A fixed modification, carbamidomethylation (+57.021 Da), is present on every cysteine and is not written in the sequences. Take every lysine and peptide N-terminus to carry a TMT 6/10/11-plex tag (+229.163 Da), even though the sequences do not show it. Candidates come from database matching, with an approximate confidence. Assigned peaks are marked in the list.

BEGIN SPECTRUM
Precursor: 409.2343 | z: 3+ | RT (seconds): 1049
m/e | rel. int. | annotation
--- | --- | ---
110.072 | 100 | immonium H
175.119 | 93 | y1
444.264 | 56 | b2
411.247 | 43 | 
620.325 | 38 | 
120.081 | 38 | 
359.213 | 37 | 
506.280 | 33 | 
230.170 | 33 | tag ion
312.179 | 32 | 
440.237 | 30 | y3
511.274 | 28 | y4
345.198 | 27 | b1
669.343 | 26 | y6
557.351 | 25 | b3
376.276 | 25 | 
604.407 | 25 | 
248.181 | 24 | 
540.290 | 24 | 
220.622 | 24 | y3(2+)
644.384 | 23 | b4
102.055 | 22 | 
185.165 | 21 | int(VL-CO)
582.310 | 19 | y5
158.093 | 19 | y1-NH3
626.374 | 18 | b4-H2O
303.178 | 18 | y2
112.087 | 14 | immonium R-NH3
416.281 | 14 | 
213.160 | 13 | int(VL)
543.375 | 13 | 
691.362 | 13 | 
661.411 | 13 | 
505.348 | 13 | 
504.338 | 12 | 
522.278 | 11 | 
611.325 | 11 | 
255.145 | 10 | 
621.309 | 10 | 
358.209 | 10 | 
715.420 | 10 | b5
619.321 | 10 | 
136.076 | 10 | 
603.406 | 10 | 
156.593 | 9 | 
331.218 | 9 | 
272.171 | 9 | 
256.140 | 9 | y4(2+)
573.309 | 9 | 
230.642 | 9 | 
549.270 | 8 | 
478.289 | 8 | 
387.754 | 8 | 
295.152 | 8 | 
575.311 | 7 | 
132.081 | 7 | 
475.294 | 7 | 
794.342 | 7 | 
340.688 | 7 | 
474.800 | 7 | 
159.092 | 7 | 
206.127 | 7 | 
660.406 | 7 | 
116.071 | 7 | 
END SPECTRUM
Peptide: DVLSAAHQR
Confidence: 99%
Mods: only the fixed ones; Calculated mass: 1224.6778 Da; Precursor error: +2.7 ppm; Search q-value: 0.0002; Protein: Rhophilin-2 (Rhpn2, D4A8N7); Location: 444-452; Organism: Rattus norvegicus; Order not fixed by the main ion series: none

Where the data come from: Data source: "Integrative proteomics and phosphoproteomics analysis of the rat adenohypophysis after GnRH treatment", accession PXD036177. Source species: Rattus norvegicus. Experimental condition: material: adenohypophysis; multiplexed conditions: negative control and GnRH (gonadorelin) treated. Enzyme used for proteolysis: trypsin. Run on Q Exactive HF, fragmented with HCD.